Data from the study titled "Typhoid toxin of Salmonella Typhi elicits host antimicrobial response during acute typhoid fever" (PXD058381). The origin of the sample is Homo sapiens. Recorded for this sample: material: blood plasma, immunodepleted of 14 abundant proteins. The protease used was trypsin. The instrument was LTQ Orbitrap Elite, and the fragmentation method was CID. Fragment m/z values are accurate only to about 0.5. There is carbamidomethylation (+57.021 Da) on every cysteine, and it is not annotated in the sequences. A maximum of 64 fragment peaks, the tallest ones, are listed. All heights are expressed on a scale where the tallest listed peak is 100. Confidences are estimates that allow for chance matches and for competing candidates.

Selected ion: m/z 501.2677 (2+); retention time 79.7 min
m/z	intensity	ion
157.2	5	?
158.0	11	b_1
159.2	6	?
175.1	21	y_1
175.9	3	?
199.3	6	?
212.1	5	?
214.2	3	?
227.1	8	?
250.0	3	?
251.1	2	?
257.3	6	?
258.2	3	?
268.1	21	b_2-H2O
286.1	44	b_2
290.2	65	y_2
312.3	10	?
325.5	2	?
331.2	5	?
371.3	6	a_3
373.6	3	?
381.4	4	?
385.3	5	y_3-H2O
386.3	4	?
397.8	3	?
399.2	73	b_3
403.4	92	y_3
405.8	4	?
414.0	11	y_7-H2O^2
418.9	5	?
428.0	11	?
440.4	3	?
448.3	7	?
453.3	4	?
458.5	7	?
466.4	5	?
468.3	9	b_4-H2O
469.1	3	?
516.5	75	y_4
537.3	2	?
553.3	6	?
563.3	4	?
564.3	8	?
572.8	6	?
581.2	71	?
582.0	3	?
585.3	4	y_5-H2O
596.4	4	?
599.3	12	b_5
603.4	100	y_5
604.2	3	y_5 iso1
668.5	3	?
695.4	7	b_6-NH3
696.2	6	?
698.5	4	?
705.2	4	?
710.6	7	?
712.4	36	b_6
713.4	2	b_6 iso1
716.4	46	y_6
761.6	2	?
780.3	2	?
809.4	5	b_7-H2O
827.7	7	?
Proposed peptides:
  [+27.9949]-EQLSLLDR	90%
Precursor mass error: +1.9 ppm
Bond coverage: 7 of 7
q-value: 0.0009
Protein: Alpha-1-antichymotrypsin (SERPINA3, P01011)
Location: 145-152
Observed mass: 1000.521 Da
Stretches of unproven order: none